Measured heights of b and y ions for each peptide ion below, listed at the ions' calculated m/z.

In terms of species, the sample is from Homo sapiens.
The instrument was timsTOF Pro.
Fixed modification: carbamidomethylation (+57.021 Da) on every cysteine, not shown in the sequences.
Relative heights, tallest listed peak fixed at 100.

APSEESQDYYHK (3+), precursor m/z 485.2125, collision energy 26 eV
```
1285.5331|25 (y10)
1069.4585|85 (y8)
940.4159|54 (y7)
853.3839|53 (y6)
725.3253|48 (y5)
691.7966|100 (y11++)
643.2702|46 (y10++)
610.2984|68 (y4)
601.2464|31 (b6)
599.7542|93 (y9++)
514.2144|35 (b5)
447.2350|51 (y3)
427.1956|76 (y6++)
385.1718|89 (b4)
363.1663|49 (y5++)
284.1717|87 (y2)
```

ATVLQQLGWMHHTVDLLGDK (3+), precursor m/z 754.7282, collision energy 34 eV
```
1265.6460|16 (b11)
1134.5902|9 (y10)
1045.5463|29 (y18++)
997.5466|21 (b9)
997.5313|27 (y9)
996.0120|49 (y17++)
939.4700|44 (y16++)
875.4407|75 (y15++)
860.4724|35 (y8)
811.4114|31 (y14++)
754.8694|100 (y13++)
754.4457|9 (b7)
726.3586|38 (y12++)
660.3563|44 (y6)
641.3617|16 (b6)
633.3266|62 (b11++)
567.7988|39 (y10++)
545.3293|24 (y5)
513.3031|42 (b5)
499.2693|66 (y9++)
432.2453|94 (y4)
430.7398|41 (y8++)
385.2445|35 (b4)
319.1612|51 (y3)
272.1605|75 (b3)
```

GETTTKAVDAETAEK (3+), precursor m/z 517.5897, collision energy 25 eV
```
1061.5474|26 (y10)
974.4789|13 (b10)
933.4524|24 (y9)
903.4418|27 (b9)
862.4153|17 (y8)
763.3469|59 (y7)
689.3464|75 (b7)
682.8488|100 (y13++)
648.3199|21 (y6)
632.3250|52 (y12++)
618.3093|35 (b6)
581.8011|38 (y11++)
577.2828|31 (y5)
531.2773|65 (y10++)
490.2144|26 (b5)
448.2402|31 (y4)
389.1667|46 (b4)
382.1771|57 (y7++)
347.1925|29 (y3)
324.6636|42 (y6++)
276.1554|27 (y2)
```

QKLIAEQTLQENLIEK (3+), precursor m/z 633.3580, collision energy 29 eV
```
1087.5994|13 (y9)
1025.5990|24 (b9)
986.5517|33 (y8)
912.5149|27 (b8)
876.4805|49 (b15++)
873.4677|100 (y7)
811.4672|22 (b7)
745.4091|43 (y6)
683.4086|28 (b6)
641.8537|46 (b11++)
616.3665|23 (y5)
554.3661|49 (b5)
544.3033|28 (y9++)
513.3031|48 (b9++)
502.3235|32 (y4)
493.7795|5 (y8++)
456.7611|32 (b8++)
437.2375|46 (y7++)
406.2372|26 (b7++)
389.2395|36 (y3)
370.2449|46 (b3)
```

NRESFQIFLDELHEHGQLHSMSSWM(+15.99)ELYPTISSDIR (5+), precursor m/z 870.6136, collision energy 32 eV
```
1492.7430|31 (b12)
1209.5829|26 (b20++)
1051.5419|29 (y9)
1040.9954|57 (b17++)
966.4475|63 (y16++)
888.4785|100 (y8)
875.4370|35 (b7)
791.4258|68 (y7)
690.3781|69 (y6)
577.2940|92 (y5)
526.2745|73 (y9++)
444.7429|64 (y8++)
403.2299|50 (y3)
288.2030|98 (y2)
```

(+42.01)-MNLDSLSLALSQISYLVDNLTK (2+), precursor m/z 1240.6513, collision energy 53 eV
```
1564.8582|52 (y14)
1428.7402|51 (b13)
1187.5977|56 (b11)
1100.5657|12 (b10)
965.5302|91 (y8)
716.3284|85 (b6)
603.2443|68 (b5)
590.3144|100 (y5)
516.2123|81 (b4)
401.1853|60 (b3)
```

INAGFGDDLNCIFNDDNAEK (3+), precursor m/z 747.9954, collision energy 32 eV
```
1339.5583|17 (y11)
1225.5154|14 (y10)
1177.4943|19 (b11)
1065.4847|43 (y9)
1017.4636|6 (b10)
972.4074|32 (y17++)
952.4006|100 (y8)
943.8967|29 (y16++)
903.4207|34 (b9)
870.3625|24 (y15++)
805.3323|64 (y7)
790.3366|59 (b8)
691.2893|55 (y6)
675.3097|9 (b7)
670.2828|14 (y11++)
613.2614|35 (y10++)
576.2624|30 (y5)
533.2460|50 (y9++)
503.2613|30 (b5)
476.7040|37 (y8++)
461.2354|15 (y4)
403.1698|39 (y7++)
356.1928|16 (b4)
347.1925|32 (y3)
299.1714|35 (b3)
276.1554|19 (y2)
228.1343|41 (b2)
```

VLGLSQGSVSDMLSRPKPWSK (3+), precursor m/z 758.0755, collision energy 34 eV
```
1098.6418|25 (y9)
1087.0753|33 (y20++)
1030.5333|82 (y19++)
1002.0226|100 (y18++)
985.5578|33 (y8)
945.4805|48 (y17++)
901.9645|29 (y16++)
837.9352|81 (y15++)
809.4245|68 (y14++)
765.9009|44 (b15++)
742.4246|12 (y6)
742.4094|42 (b8)
716.3743|44 (y12++)
655.3774|43 (b7)
615.3448|54 (y10++)
598.3559|33 (b6)
517.2769|13 (y4)
449.7665|52 (y7++)
420.2242|36 (y3)
270.1812|53 (b3)
```